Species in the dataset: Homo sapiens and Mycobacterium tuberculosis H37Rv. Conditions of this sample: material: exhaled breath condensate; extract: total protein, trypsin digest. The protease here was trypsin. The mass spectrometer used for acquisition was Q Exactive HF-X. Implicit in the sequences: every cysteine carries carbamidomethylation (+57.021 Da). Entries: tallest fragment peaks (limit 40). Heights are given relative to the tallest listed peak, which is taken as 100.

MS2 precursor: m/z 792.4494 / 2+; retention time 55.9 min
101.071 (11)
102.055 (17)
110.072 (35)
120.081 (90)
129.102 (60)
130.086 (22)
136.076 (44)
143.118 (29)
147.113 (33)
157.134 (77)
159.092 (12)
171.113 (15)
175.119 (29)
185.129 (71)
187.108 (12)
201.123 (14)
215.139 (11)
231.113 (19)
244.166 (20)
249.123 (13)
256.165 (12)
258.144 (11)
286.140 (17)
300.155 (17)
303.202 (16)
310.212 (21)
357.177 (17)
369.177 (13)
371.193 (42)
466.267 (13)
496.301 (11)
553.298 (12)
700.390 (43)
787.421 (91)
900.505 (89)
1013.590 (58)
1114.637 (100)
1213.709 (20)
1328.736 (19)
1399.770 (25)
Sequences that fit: {"AIADVTLLSGFHALR": "confident, 99%"}
Mods: none; Formula: C72H118N20O20; Error: +0.7 ppm; Matched intensity: 70%; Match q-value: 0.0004; Specificity: one end was not made by the enzyme
Fragment matches: 110.072 (immonium H) | 120.081 (immonium F) | 157.134 (a2) | 175.119 (y1) | 185.129 (b2) | 201.123 (VT internal) | 215.139 (TL internal) | 256.165 (b3) | 258.144 (LSG internal) | 286.140 (ADV internal) | 300.155 (IAD internal) | 371.193 (b4) | 496.301 (y4) | 553.298 (b6-H2O) | 700.390 (y6) | 787.421 (y7) | 900.505 (y8) | 1013.590 (y9) | 1114.637 (y10) | 1213.709 (y11) | 1328.736 (y12) | 1399.770 (y13)